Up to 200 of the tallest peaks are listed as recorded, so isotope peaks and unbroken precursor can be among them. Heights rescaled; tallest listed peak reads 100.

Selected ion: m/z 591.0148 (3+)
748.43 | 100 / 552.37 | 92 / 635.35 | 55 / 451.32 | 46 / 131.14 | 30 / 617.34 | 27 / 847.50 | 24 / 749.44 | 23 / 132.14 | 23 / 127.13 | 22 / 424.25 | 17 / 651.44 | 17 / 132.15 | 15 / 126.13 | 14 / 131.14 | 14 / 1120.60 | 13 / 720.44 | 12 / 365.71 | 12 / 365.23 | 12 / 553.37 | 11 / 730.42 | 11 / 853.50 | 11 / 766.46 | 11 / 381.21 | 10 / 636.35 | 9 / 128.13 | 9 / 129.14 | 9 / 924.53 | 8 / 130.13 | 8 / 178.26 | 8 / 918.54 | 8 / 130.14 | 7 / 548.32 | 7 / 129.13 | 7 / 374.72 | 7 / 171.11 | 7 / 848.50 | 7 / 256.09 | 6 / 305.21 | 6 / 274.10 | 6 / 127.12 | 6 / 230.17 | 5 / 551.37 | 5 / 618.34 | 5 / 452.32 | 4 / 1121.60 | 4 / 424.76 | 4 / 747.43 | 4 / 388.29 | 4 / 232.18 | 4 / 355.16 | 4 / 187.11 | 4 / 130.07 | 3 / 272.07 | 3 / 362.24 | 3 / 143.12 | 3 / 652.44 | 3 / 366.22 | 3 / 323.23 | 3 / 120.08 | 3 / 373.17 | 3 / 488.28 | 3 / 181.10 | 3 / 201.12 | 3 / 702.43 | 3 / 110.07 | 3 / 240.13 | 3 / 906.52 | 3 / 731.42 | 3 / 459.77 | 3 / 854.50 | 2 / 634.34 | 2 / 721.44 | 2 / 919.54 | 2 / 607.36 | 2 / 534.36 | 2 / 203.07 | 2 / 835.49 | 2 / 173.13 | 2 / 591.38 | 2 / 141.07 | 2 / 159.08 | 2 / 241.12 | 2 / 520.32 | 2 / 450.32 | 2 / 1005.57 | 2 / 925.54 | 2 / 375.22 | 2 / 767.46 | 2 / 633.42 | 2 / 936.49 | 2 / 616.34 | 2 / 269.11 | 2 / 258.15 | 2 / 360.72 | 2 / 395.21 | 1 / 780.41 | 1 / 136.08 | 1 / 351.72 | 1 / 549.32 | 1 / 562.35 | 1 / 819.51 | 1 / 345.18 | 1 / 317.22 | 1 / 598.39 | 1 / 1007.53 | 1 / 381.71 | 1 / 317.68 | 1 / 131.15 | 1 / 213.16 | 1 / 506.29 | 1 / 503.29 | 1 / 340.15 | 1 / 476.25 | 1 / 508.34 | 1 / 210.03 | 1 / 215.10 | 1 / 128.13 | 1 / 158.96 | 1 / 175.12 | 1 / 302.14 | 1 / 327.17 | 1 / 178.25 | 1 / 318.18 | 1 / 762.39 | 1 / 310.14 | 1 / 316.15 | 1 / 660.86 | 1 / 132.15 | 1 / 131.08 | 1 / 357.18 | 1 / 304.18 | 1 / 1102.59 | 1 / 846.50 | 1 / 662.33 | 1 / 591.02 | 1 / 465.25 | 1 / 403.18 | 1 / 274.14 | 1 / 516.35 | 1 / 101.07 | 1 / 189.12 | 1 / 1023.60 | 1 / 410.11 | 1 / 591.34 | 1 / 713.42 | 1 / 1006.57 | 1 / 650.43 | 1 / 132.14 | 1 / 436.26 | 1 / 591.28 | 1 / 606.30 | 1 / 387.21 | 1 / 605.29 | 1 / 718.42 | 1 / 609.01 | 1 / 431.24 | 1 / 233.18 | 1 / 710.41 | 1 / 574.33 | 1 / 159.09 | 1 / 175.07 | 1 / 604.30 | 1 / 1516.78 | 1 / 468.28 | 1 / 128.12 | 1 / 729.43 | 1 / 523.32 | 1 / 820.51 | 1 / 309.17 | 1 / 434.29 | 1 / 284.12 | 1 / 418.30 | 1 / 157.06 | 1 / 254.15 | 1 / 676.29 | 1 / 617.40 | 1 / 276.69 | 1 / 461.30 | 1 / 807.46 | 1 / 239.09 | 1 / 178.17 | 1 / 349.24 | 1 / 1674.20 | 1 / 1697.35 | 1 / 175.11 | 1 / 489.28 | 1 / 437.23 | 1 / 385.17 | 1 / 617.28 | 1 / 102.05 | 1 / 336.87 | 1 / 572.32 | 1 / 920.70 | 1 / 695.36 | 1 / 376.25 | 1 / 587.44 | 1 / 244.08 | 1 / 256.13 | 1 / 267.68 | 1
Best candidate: (tmtpro)-GWSIVASDVTK(tmtpro)
Assignment confidence: near certain, 99%
Next best: none in contention
Modifications: a TMTpro tag on the N-terminus and a TMTpro tag on K11
Monoisotopic mass: 1770.0173 Da
Precursor mass error: +3.0 ppm
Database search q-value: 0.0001
Protein: Titin (Ttn, A2ASS6)
Position in protein: 19836-19846
Residues whose order the peaks leave open: none
Annotation: reporter ion at 126.13; reporter ion at 127.12; reporter ion at 127.13; reporter ion at 128.12; reporter ion at 128.13; reporter ion at 128.13; reporter ion at 129.13; reporter ion at 129.14; reporter ion at 130.13; reporter ion at 130.14; int AS-CO at 131.08; reporter ion at 131.14; reporter ion at 131.14; reporter ion at 131.15; reporter ion at 132.14; reporter ion at 132.14; reporter ion at 132.15; reporter ion at 132.15; int AS-H2O at 141.07; int VA-CO at 143.12; int AS at 159.08; imm W at 159.09; int VA at 171.11; int SI-CO at 173.13; int SD-CO at 175.07; int DV-CO at 187.11; int SI at 201.12; int SD at 203.07; int IV at 213.16; int DV at 215.10; int VAS-H2O at 240.13; int ASD-H2O at 256.09; int VAS at 258.15; y2-H2O^2+ at 267.68; int ASD at 274.10; y2^2+ at 276.69; int SDV-H2O at 284.12; int SDV at 302.14; cleaved tag at 305.21; int DVT at 316.15; y3-H2O^2+ at 317.22; b1 at 362.24; int VASD at 373.17; int SDVT at 403.18; y1-NH3 at 434.29; y1 at 451.32; y1 isotope at 452.32; a2 at 520.32; y2-H2O at 534.36; b2 at 548.32; b2 isotope at 549.32; y2 at 552.37; y2 isotope at 553.37; a3 at 607.36; b3-H2O at 617.34; b3-H2O isotope at 618.34; y3-H2O at 633.42; b3 at 635.35; b3 isotope at 636.35; y3 at 651.44; y3 isotope at 652.44; a4 at 720.44; a4 isotope at 721.44; b4-H2O at 730.42; b4-H2O isotope at 731.42; b4 at 748.43; b4 isotope at 749.44; y4 at 766.46; y4 isotope at 767.46; a5 at 819.51; a5 isotope at 820.51; y5-H2O at 835.49; b5 at 847.50; b5 isotope at 848.50; y5 at 853.50; y5 isotope at 854.50; y6-H2O at 906.52; b6 at 918.54; b6 isotope at 919.54; y6 at 924.53; y6 isotope at 925.54; b7 at 1005.57; b7 isotope at 1006.57; y7 at 1023.60; b8-H2O at 1102.59; b8 at 1120.60; b8 isotope at 1121.60

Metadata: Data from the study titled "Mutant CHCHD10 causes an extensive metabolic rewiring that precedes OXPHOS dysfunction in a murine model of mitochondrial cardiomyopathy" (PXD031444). The specimen is from Mus musculus. Experimental condition: material: heart. Peptides were generated by digestion with trypsin. Fragmentation by HCD; spectra measured on Orbitrap Fusion Lumos.